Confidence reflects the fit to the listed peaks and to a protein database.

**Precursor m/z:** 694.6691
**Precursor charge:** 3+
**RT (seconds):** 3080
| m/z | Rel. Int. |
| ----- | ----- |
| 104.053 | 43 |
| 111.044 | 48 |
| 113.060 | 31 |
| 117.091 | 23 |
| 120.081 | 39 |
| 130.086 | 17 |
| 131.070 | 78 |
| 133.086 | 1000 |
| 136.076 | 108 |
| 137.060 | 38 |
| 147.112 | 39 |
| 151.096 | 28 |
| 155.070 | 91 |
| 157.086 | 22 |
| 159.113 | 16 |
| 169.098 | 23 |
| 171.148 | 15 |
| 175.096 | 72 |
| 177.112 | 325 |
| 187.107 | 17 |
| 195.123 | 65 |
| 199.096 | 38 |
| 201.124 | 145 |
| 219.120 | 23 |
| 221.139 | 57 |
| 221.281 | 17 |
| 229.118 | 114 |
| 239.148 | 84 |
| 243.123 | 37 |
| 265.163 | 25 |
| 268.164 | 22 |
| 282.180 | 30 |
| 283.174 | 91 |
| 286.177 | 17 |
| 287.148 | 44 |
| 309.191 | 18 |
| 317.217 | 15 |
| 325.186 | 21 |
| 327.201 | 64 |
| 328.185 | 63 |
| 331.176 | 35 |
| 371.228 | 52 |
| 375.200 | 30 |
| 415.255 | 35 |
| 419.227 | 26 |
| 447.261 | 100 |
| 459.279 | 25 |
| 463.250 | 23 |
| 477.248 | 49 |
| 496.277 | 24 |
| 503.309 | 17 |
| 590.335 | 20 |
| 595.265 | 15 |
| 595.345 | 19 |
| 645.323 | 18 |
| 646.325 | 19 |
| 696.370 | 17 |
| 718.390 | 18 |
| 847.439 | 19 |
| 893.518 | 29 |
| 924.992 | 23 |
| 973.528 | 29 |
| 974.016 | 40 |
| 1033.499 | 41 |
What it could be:
#1 DIVVSVMSSMGEEQIC(cam)AVK	0.99
Precursor mass error: +0.6 ppm
Matched intensity: 17%
Bond coverage: 9 of 18
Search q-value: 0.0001
Neutral mass: 2080.985 Da
Order taken from the database: D1-I2, V4-M10, G11-E12, A17-V18
Annotated peaks: M immonium at 104.053 | y1-NH3+ at 130.086 | y1+ at 147.112 | y3++ at 159.113 | a2+ at 201.124 | b2+ at 229.118 | y3+ at 317.217 | b3+ at 328.185 | y4+ at 477.248 | b5-H2O+ at 496.277 | y5+ at 590.335 | b6-H2O+ at 595.345 | y6+ at 718.390 | y7+ at 847.439 | y9+ at 1033.499

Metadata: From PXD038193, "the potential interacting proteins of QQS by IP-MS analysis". Species sampled: Arabidopsis thaliana. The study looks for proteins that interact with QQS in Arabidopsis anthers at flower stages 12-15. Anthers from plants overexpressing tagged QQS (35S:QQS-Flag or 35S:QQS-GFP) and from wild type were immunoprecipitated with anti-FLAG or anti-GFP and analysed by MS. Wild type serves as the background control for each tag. Experimental condition: material: anthers; time: flower stage 12-15; genotype: QQS overexpression (35S:QQS-Flag); extract: anti-FLAG immunoprecipitation. Digestion enzyme: trypsin. Fragment spectra were generated by HCD and measured on LTQ.